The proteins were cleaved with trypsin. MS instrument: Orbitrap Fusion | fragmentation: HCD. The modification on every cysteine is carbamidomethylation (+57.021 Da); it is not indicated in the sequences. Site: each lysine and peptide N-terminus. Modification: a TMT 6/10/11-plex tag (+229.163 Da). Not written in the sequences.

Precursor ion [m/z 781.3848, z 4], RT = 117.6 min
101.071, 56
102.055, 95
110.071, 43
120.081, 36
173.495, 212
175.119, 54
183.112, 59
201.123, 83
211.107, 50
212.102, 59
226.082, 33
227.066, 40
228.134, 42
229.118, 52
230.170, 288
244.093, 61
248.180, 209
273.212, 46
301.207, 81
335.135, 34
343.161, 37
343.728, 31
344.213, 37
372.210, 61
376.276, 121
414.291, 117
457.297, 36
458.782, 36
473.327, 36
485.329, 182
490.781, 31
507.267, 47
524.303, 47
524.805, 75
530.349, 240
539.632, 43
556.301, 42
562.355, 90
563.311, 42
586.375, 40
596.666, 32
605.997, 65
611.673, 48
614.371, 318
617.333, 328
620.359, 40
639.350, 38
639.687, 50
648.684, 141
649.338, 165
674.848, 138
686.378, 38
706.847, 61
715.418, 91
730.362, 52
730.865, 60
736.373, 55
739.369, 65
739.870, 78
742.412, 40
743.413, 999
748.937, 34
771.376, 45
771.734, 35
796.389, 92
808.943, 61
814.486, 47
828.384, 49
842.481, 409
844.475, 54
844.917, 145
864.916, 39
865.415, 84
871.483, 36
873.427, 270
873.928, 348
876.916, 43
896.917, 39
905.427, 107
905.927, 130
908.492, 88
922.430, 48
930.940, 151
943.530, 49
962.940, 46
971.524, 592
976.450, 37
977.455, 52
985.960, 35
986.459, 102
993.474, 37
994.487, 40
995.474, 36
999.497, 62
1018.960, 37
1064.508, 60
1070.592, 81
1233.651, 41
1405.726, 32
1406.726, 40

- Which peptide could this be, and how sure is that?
  ALAEEVEVQDGPNEDGEMFM(+15.99)RPGK
Confidence in the match: 90%
Also possible: ALAEEVEVQDGPNEDGEM(+15.99)FMRPGK (10%)
Same sequence; the site is what is uncertain.

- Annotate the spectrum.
  743.413: b5
971.524: b7
842.481: b6
873.928: y14-CH4SO²⁺ iso1
617.333: y9-CH4SO²⁺
614.371: b4
230.170: whole tag
873.427: y14-CH4SO²⁺
530.349: y3
485.329: b3
649.338: y9²⁺
930.940: y15-CH4SO²⁺
844.917: y13-CH4SO²⁺
674.848: y10-CH4SO²⁺
905.927: y14²⁺ iso1
376.276: y1
414.291: b2
905.427: y14²⁺
102.055: immonium E
796.389: y12-CH4SO²⁺
715.418: a5
201.123: internal EV-CO
1070.592: b8
301.207: b1
706.847: y10²⁺
244.093: internal QD
212.102: internal PN
101.071: immonium Q
229.118: internal EV
211.107: internal EV-H2O
943.530: a7
828.384: y12²⁺
524.303: y7-CH4SO²⁺
814.486: a6
273.212: a1
962.940: y15²⁺
876.916: y13²⁺
228.134: internal VQ
556.301: y7²⁺
586.375: a4
896.917: y14-NH3²⁺
343.161: internal VQD
458.782: y6-CH4SO²⁺
120.081: immonium F
490.781: y6²⁺
343.728: y4²⁺

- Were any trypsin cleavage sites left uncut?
  No site was missed.